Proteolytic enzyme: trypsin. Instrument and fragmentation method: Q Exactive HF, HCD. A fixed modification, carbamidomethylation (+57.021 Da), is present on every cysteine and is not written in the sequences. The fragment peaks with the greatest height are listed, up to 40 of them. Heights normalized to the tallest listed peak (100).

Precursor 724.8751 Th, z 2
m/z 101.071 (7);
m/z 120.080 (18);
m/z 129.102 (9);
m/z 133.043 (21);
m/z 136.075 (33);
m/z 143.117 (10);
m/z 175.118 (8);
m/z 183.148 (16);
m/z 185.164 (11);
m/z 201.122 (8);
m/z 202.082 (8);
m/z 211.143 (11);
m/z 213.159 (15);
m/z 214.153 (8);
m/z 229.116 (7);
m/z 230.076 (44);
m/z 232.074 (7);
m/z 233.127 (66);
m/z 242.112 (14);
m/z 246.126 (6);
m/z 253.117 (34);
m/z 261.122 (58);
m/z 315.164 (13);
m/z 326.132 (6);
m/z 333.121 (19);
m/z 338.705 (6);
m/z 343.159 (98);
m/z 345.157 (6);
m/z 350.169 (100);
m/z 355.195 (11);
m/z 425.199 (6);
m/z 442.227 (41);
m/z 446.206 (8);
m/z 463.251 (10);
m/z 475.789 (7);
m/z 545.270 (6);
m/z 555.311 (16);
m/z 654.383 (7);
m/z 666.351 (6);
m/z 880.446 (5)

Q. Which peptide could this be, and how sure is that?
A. NDLVLVTACLPYA
Probability: 99%
Other possibilities: n/a

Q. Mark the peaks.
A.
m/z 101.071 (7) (unassigned);
m/z 120.080 (18) (unassigned);
m/z 129.102 (9) (unassigned);
m/z 133.043 (21) (imm. C(cam));
m/z 136.075 (33) (imm. Y);
m/z 143.117 (10) (unassigned);
m/z 175.118 (8) (unassigned);
m/z 183.148 (16) (LP-CO internal);
m/z 185.164 (11) (LV-CO internal);
m/z 201.122 (8) (VT internal);
m/z 202.082 (8) (a2);
m/z 211.143 (11) (LP internal);
m/z 213.159 (15) (LV internal);
m/z 214.153 (8) (unassigned);
m/z 229.116 (7) (DL internal);
m/z 230.076 (44) (b2);
m/z 232.074 (7) (AC internal);
m/z 233.127 (66) (PY-CO internal);
m/z 242.112 (14) (unassigned);
m/z 246.126 (6) (unassigned);
m/z 253.117 (34) (y2);
m/z 261.122 (58) (PY internal);
m/z 315.164 (13) (a3);
m/z 326.132 (6) (b3-NH3);
m/z 333.121 (19) (TAC internal);
m/z 338.705 (6) (unassigned);
m/z 343.159 (98) (b3);
m/z 345.157 (6) (ACL internal);
m/z 350.169 (100) (y3);
m/z 355.195 (11) (unassigned);
m/z 425.199 (6) (b4-NH3);
m/z 442.227 (41) (b4);
m/z 446.206 (8) (TACL internal);
m/z 463.251 (10) (y4);
m/z 475.789 (7) (unassigned);
m/z 545.270 (6) (unassigned);
m/z 555.311 (16) (b5);
m/z 654.383 (7) (b6);
m/z 666.351 (6) (unassigned);
m/z 880.446 (5) (unassigned)

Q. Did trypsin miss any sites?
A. There are none.

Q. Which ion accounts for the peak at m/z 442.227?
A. The peak at m/z 442.227 is assigned to b4, which represents the first 4 residues (NDLV), charge 1+.

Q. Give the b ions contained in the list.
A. b2, b3, b4, b5 and b6.